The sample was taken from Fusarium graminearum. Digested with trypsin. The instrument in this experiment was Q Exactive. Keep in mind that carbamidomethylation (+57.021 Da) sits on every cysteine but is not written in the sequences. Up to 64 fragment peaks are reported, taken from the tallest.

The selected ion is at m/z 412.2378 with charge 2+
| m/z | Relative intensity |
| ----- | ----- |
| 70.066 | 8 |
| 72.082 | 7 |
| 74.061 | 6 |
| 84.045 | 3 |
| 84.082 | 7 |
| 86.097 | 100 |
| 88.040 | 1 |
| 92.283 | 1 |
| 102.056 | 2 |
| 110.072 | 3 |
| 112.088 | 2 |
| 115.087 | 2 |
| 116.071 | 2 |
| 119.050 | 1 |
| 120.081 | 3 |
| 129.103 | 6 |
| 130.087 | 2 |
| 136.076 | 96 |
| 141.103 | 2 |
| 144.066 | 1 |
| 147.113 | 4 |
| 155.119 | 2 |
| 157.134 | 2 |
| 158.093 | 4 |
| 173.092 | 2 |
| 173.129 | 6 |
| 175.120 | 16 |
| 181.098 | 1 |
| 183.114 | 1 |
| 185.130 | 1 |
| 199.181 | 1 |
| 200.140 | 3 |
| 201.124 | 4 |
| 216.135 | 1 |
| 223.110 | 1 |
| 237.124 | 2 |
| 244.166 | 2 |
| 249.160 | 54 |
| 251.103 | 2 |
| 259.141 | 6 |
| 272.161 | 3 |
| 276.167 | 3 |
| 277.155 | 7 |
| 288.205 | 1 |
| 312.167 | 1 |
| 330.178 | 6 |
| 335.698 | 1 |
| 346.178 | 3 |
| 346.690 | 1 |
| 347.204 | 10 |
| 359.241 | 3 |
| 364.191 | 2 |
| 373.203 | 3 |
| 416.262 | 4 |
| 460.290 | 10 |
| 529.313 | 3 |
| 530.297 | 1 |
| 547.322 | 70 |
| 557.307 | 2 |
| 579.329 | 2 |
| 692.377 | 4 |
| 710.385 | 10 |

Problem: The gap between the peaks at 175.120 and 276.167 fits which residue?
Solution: Taking the difference yields 101.047, in agreement with threonine (T), residue mass 101.048.

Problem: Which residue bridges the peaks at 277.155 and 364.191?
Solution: The gap amounts to 87.036; the matching residue is serine (S) at residue mass 87.032.

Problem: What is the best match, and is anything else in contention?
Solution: LYSLATR
Chance of being right: 0.99

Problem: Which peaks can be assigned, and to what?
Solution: 86.097 (imm(L/I)), 136.076 (imm(Y)), 547.322 (y5), 249.160 (a2), 175.120 (y1), 347.204 (y3), 460.290 (y4), 710.385 (y6), 277.155 (b2), 173.129 (int(SL-CO)), 330.178 (y3-NH3), 74.061 (imm(T)), 201.124 (int(SL)), 158.093 (y1-NH3), 692.377 (y6-H2O), 276.167 (y2), 272.161 (int(SLA)), 346.178 (b3-H2O), 529.313 (y5-H2O), 157.134 (int(LA-CO)), 251.103 (int(YS)), 173.092 (int(AT)), 364.191 (b3), 112.088 (imm(R-NH3)), 223.110 (int(YS-CO)), 183.114 (int(SL-H2O)), 530.297 (b5-H2O), 185.130 (int(LA)), 346.690 (y6-H2O^2+)

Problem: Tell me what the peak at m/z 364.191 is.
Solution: m/z 364.191 is assigned as b3, that is, the first 3 residues (LYS), charge 1+.

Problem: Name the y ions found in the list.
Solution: y1, y2, y3, y4, y5 and y6.